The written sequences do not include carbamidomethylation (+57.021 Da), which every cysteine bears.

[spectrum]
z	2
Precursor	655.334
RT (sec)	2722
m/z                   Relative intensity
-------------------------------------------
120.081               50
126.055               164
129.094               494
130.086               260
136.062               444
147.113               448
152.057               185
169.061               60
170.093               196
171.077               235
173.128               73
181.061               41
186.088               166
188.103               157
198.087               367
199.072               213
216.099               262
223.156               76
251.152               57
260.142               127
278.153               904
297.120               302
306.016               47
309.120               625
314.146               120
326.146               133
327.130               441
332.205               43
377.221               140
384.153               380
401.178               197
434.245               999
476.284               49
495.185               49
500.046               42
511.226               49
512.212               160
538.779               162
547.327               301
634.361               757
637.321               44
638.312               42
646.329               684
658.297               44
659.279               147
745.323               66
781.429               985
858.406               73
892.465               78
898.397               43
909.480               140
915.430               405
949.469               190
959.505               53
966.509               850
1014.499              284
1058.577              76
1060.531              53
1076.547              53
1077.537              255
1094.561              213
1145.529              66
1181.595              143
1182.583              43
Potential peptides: {"QSQGQFSIGVMK": "confident"}
Modified residues: none
Formula: C56H92N16O18S
Intensity explained: 76%
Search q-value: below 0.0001
Protein: Tol-Pal system protein TolB (tolB, Q57BI3)
Residues: 362-373
Taxon: Brucella abortus
Precursor neutral mass: 1308.653 Da
Residues the ladder does not order: none
Annotation: 120.081: imm F, 130.086: y1-17, 147.113: y1, 186.088: internal-QG, 188.103: a2, 198.087: b2-18, 199.072: b2-17, 216.099: b2, 260.142: y2-18, 278.153: y2, 314.146: internal-QGQ, 326.146: b3-18, 327.130: b3-17, 377.221: y3, 384.153: b4-17, 401.178: b4, 434.245: y4, 511.226: b5-18, 512.212: b5-17, 538.779: y10-18^2, 547.327: y5, 634.361: y6, 646.329: prec-18^2, 658.297: b6-18, 659.279: b6-17, 745.323: b7-18, 781.429: y7, 858.406: b8-18, 892.465: y8-17, 909.480: y8, 915.430: b9-18, 949.469: y9-17, 966.509: y9, 1014.499: b10-18, 1076.547: y10-18, 1077.537: y10-17, 1094.561: y10, 1145.529: b11-18, 1181.595: y11

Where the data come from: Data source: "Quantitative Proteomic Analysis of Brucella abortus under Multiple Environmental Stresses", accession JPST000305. Source organism: Brucella abortus. Recorded for this sample: strain: 104-M; material: cells. The digest was prepared with trypsin. The spectra were recorded on Q Exactive.